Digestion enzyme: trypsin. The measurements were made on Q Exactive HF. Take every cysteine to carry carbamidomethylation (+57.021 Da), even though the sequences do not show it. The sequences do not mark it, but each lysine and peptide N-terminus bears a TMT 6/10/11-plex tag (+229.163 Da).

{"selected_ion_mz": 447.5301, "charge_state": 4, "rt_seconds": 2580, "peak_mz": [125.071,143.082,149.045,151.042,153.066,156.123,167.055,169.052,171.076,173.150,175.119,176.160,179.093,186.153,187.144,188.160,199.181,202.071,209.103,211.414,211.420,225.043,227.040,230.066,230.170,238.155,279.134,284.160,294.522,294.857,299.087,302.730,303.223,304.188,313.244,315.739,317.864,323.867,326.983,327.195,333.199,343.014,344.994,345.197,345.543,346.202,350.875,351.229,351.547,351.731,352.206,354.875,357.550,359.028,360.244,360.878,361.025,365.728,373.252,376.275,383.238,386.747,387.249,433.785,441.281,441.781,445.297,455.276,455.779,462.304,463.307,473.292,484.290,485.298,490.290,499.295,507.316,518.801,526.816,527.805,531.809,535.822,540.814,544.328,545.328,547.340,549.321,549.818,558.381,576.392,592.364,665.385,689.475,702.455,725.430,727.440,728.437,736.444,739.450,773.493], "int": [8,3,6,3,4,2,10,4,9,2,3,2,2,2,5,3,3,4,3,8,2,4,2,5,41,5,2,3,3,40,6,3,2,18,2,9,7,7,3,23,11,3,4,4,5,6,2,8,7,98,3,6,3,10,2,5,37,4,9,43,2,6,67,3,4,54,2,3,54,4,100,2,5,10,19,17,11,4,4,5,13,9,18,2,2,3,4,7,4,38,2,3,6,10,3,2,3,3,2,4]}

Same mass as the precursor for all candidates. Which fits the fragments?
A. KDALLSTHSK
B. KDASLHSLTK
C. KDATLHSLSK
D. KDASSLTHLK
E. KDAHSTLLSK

E, sequence KDAHSTLLSK.

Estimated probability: 0.99
Peak assignments:
209.103  int. AH
230.170  cleaved tag
304.188  b4(3+)
333.199  b5(3+)
351.731  b2(2+)
376.275  y1
387.249  b3(2+)
445.297  y2-H2O
455.779  b4(2+)
463.307  y2
490.290  b5-H2O(2+)
499.295  b5(2+)
540.814  b6-H2O(2+)
549.818  b6(2+)
558.381  y3-H2O
576.392  y3
689.475  y4
702.455  b2
773.493  b3